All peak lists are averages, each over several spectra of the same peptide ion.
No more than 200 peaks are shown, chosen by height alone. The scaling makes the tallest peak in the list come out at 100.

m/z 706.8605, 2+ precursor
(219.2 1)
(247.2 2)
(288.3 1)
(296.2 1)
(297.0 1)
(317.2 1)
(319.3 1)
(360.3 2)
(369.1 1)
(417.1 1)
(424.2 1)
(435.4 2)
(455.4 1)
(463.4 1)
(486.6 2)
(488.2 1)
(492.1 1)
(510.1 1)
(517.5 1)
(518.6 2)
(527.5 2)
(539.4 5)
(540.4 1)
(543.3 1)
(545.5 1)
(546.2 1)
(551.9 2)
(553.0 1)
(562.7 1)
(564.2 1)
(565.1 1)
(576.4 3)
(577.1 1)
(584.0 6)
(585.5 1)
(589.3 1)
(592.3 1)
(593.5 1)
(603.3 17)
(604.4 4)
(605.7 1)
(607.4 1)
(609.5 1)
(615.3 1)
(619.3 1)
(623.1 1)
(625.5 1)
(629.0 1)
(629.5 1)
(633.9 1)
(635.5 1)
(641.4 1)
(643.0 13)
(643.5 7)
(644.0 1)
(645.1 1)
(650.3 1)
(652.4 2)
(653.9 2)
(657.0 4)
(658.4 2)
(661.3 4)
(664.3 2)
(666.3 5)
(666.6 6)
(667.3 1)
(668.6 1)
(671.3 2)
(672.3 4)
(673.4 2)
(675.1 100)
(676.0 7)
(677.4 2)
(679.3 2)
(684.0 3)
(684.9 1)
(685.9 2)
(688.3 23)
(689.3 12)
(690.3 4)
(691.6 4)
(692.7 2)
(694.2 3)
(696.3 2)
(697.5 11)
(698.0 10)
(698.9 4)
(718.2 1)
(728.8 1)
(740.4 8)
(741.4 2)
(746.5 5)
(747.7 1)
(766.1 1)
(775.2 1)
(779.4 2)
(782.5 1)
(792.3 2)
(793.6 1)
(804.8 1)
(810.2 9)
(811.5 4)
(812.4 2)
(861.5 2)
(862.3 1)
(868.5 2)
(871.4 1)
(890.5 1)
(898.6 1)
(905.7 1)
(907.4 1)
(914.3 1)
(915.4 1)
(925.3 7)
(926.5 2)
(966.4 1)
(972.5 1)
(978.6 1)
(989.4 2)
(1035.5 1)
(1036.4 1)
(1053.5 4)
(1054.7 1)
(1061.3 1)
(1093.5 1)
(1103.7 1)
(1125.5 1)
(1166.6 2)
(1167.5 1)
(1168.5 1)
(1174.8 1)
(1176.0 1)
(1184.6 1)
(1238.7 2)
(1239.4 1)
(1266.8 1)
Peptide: M(ox)VLQGQHPAM(ox)IR
Posterior probability: 0.99
Elemental formula: C59H101N19O17S2 | Calculated mass: 1411.7064 Da | Cleavages seen: 5 of 11 | From protein: Pyrroline-5-carboxylate reductase (pro3, Q9P7Y7) | Residues: 229-240 | Species: Schizosaccharomyces pombe | Order taken from the database: M1-V2, G5-Q6, P8-R12
Annotated peaks: 360.3 = b3, 584.0 = y10^2, 603.3 = y5, 604.4 = y5 M+1, 697.5 = parent-H2O^2, 740.4 = y6, 741.4 = y6 M+1, 810.2 = b7, 925.3 = y8, 1053.5 = y9, 1054.7 = y9 M+1, 1166.6 = y10, 1167.5 = y10 M+1

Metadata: Sample organism: Schizosaccharomyces pombe. Dissociation method: CID. Fragment masses are of low resolution, good to about 0.5 m/z.